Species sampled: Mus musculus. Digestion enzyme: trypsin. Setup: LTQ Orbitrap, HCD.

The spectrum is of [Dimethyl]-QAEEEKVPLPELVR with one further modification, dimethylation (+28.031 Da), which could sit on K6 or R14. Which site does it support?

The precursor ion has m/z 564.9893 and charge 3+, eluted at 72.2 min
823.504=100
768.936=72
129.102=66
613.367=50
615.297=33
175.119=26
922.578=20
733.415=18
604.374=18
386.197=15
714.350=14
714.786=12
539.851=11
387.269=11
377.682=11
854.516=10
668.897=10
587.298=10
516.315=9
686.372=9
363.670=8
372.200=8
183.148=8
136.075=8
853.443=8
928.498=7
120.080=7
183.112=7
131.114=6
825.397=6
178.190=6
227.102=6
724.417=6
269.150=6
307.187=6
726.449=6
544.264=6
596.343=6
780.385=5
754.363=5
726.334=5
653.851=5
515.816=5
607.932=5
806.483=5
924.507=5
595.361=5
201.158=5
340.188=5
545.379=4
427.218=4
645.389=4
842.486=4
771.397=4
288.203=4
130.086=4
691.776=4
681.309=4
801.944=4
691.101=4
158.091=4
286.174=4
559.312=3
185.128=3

The assignment to K6 agrees with y1 at 175.119, y5 at 613.367 and y7 at 823.504, while the assignment to R14 does not. The site is K6, and the peptide is written [Dimethyl]-QAEEEK[Dimethyl]VPLPELVR.

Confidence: probable, 90%
Interpreted peaks: 175.119: y1 +R, 387.269: y3 +LV, 516.315: y4 +E, 613.367: y5 +P, 307.187: y5++, 726.449: y6 +L, 823.504: y7 +P, 922.578: y8 +V, 539.851: y9++ +K[Dimethyl], 604.374: y10++ +E, 668.897: y11++ +E, 733.415: y12++ +E, 768.936: y13++ +A, 771.397: b6, 386.197: b6++, 653.851: b11++, 158.091: y1-NH3, 595.361: y5-H2O, 596.343: y5-NH3, 806.483: y7-NH3, 724.417: y12-H2O++, 754.363: b6-NH3, 377.682: b6-NH3++, 853.443: b7-NH3, 427.218: b7-NH3++, 129.102: a1, 559.312: precursor-NH3+++, 227.102: internal-PE, 286.174: internal-EK[Dimethyl], 340.188: internal-LPE, 544.264: internal-EEEK[Dimethyl]